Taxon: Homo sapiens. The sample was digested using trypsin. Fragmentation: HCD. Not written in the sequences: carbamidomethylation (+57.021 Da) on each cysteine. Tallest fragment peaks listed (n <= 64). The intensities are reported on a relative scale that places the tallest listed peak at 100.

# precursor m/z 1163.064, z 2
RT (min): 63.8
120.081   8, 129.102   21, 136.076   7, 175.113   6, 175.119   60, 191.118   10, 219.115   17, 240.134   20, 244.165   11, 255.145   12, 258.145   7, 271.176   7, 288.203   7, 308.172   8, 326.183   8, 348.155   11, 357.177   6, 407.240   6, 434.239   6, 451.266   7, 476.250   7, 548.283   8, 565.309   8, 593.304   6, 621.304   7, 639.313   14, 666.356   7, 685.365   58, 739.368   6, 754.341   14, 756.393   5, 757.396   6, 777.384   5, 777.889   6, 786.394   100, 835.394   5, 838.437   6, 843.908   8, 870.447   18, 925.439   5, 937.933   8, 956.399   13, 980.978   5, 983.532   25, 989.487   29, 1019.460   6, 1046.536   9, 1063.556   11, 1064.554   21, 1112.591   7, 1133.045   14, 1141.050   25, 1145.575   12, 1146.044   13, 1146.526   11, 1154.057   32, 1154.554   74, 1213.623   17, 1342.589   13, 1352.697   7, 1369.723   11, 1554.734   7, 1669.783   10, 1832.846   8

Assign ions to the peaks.
ion	m/z
immonium F	120.081
immonium Y	136.076
y1	175.119
a2	191.118
b2	219.115
int. EK-H2O	240.134
int. EK	258.145
y2-NH3	271.176
y2	288.203
b3	348.155
y3-NH3	434.239
y3	451.266
b4	476.250
y4-NH3	548.283
y4	565.309
b5-H2O	621.304
b5	639.313
y5	666.356
y11++	685.365
b6	754.341
y13-H2O++	777.384
y13-NH3++	777.889
y13++	786.394
y14-NH3++	835.394
y14++	843.908
y7	870.447
y15++	925.439
b16++	937.933
b8	956.399
y16-NH3++	980.978
y8	983.532
y16++	989.487
b17++	1019.460
precursor-H2O++	1154.057
precursor-NH3++	1154.554
y10	1213.623
b11	1342.589
y11-NH3	1352.697
y11	1369.723
y14-NH3	1669.783
y15-NH3	1832.846

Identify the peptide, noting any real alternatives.
FAEKYDSDRTELGFTNYIR
Assignment confidence: near certain

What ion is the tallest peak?
Ion y13++ is the peak at m/z 786.394: the last 13 residues (SDRTELGFTNYIR), charge 2+.

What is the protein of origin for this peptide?
Protein disulfide-isomerase A5 (PDIA5, Q14554), residues 484 to 502.

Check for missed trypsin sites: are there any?
missed=2; after K4 and R9.